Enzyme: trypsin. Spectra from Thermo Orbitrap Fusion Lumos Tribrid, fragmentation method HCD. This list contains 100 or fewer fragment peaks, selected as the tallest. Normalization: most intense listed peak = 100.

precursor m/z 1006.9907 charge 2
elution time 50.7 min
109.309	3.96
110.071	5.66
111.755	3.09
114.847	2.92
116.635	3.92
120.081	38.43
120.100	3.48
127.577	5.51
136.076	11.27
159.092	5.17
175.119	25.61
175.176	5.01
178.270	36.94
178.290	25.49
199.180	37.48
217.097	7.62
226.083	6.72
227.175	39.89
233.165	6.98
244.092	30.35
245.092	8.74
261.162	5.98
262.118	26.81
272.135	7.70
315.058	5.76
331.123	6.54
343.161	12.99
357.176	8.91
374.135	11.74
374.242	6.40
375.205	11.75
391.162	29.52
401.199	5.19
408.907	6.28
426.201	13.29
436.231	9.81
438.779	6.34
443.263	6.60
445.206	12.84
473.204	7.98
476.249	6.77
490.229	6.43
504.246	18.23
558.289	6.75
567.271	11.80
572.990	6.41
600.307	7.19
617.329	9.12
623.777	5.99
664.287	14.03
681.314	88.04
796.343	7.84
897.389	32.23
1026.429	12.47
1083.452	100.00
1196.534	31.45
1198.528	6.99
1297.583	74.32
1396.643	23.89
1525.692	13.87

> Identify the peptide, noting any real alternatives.
ILFNEVTIGETDNMFNR
How sure: 0.99

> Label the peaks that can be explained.
120.081,imm F
175.119,y1
199.180,a2
226.083,int. NE-H2O
227.175,b2
244.092,int. NE
262.118,int. FN
272.135,y2-NH3
331.123,int. TDN
343.161,int. NEV
374.242,b3
375.205,int. LFN
391.162,int. FNE
401.199,int. TIGE
436.231,y3
490.229,int. FNEV
504.246,int. LFNE
567.271,y4
600.307,b5-NH3
617.329,b5
664.287,y5-NH3
681.314,y5
796.343,y6
897.389,y7
1026.429,y8
1083.452,y9
1196.534,y10
1297.583,y11
1396.643,y12
1525.692,y13

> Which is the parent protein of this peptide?
Beta-mannosidase (MANBA, O00462), residues 109 to 125.